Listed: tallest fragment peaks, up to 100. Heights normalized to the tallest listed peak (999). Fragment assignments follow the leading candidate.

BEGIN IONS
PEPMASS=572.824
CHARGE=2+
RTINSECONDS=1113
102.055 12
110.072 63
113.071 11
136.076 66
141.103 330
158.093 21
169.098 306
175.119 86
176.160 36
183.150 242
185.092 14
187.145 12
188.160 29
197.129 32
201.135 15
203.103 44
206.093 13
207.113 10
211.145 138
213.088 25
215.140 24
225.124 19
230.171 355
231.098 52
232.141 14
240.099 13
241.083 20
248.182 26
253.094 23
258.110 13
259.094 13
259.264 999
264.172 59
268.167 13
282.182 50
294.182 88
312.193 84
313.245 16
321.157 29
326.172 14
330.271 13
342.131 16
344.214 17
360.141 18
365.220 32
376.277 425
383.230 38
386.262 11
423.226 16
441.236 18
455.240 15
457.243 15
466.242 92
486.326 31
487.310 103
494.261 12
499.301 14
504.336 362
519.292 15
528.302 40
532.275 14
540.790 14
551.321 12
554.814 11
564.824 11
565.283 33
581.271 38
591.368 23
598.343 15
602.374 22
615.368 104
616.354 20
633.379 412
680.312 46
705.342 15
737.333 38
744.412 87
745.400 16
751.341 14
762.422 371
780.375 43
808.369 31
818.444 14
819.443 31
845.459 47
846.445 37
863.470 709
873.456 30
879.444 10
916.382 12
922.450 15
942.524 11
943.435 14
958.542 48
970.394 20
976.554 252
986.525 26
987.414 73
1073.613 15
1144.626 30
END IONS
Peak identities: 376.277 (y1 +K[+229.1629]), 504.336 (y2 +Q), 633.379 (y3 +E), 762.422 (y4 +E), 863.470 (y5 +T), 976.554 (y6 +L), 1073.613 (y7 +P), 169.098 (b2 +AP), 282.182 (b3 +L), 383.230 (b4 +T), 486.326 (y2-H2O), 487.310 (y2-NH3), 615.368 (y3-H2O), 616.354 (y3-NH3), 744.412 (y4-H2O), 745.400 (y4-NH3), 845.459 (y5-H2O), 846.445 (y5-NH3), 958.542 (y6-H2O), 528.302 (y7-H2O 2+), 264.172 (b3-H2O), 365.220 (b4-H2O), 494.261 (b5-H2O), 141.103 (a2), 183.150 (int PL-CO), 187.145 (int LT-CO), 197.129 (int LT-H2O), 203.103 (int TE-CO), 211.145 (int PL), 213.088 (int TE-H2O), 215.140 (int LT), 231.098 (int TE), 240.099 (int EQ-H2O), 241.083 (int EE-H2O), 258.110 (int EQ), 259.094 (int EE), 294.182 (int PLT-H2O), 312.193 (int PLT), 342.131 (int TEE-H2O), 360.141 (int TEE), 441.236 (int PLTE), 102.055 (imm(E)), 230.171 (cleaved tag)
Proposed peptides:
1. APLTEEQK[+229.1629] (99%)
Theoretical neutral mass: 1143.6338 Da | Backbone bonds with an ion: 7 of 7 | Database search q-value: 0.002 | Protein's organism: Bacillus subtilis | Measured neutral mass: 1143.633 Da | Order taken from the database: none

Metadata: The sample was sourced from Bacillus subtilis PY79. Experimental condition: strain: PY79; material: mature spores; extract: high pH reversed-phase peptide fraction; fraction: 1. Digest: trypsin. Spectra from Orbitrap Fusion.